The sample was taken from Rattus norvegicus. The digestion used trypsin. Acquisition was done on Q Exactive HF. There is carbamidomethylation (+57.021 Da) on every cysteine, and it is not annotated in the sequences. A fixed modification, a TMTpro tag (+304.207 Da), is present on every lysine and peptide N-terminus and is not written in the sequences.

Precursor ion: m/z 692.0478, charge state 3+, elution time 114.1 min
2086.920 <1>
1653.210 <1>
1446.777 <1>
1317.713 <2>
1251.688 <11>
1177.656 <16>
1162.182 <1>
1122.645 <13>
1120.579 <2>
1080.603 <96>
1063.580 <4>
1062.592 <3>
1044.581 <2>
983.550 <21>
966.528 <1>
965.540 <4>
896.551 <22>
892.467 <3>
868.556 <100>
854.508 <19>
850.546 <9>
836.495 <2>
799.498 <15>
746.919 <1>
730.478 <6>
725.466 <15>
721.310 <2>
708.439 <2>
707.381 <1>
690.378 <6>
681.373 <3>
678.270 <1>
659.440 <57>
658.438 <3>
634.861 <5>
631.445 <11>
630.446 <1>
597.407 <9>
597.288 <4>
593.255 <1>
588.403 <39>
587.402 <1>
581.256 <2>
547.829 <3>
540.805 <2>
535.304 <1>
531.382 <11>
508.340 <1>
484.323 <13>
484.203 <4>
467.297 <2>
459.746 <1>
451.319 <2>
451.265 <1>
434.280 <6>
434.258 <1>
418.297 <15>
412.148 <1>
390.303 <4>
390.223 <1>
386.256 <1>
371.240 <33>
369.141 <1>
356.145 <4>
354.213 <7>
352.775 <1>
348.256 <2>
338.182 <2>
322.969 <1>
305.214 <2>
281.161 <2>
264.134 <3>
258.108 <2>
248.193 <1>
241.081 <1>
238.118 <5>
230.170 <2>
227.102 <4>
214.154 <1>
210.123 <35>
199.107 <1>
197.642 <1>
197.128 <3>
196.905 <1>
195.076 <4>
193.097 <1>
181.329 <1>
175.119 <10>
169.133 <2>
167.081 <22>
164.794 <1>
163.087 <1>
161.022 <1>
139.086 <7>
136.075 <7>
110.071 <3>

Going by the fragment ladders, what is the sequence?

For the precursor at m/z 692.0478 in charge state 3+, the neutral mass is 2073.122 Da.

y ions read from the C-terminal end; the starting point is water plus a proton (19.018):
y1 175.119: +156.101 = R
y3 371.240: +196.121 = a gap that could be P + V
y4 484.323: +113.083 = L/I
y5 597.407: +113.084 = L/I
y6 725.466: +128.059 = Q
y7 854.508: +129.042 = E
y8 983.550: +129.042 = E
y9 1080.603: +97.053 = P
y10 1177.656: +97.053 = P
Taking the last y ion from MH+ leaves 896.47 = a gap, left open

From a start of one proton (1.007), the b ions read from the N-terminal end:
b1 418.297: +417.290 = L/I with the terminal +304.21
b2 531.382: +113.085 = L/I
b3 588.403: +57.021 = G
b4 659.440: +71.037 = A
b5 730.478: +71.038 = A

b 730.478 plus y 1177.656 differs from the neutral mass plus two protons by 167.00 = S(+79.97)

Putting the steps together: LLGAAS(+79.97)PPEEQLL<gap 196.121>R. This is not a full sequence. I and L are not distinguished.

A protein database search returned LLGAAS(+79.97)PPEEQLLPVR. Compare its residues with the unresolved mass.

196.121 Da is PV, whose residues add up to 196.121.
Total: 2073.120 Da calculated, 2073.122 Da from the precursor.

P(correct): 0.99
Peak annotations: 175.119: y1 +R, 371.240: y3 +PV, 484.323: y4 +L, 597.407: y5 +L, 725.466: y6 +Q, 854.508: y7 +E, 983.550: y8 +E, 1080.603: y9 +P, 540.805: y9^2, 1177.656: y10 +P, 418.297: b1 +L, 531.382: b2 +L, 588.403: b3 +G, 659.440: b4 +A, 730.478: b5 +A, 354.213: y3-NH3, 467.297: y4-NH3, 708.439: y6-NH3, 836.495: y7-H2O, 965.540: y8-H2O, 966.528: y8-NH3, 1062.592: y9-H2O, 1063.580: y9-NH3, 1317.713: y12-H3PO4, 799.498: b6-H3PO4, 896.551: b7-H3PO4, 1122.645: b9-H3PO4, 1251.688: b10-H3PO4, 390.303: a1, 631.445: a4, 169.133: int(PV-CO), 197.128: int(PV), 199.107: int(PE-CO), 227.102: int(PE), 258.108: int(EQ), 356.145: int(PEE), 484.203: int(PEEQ), 581.256: int(PPEEQ), 597.288: int(PEEQL), 305.214: whole tag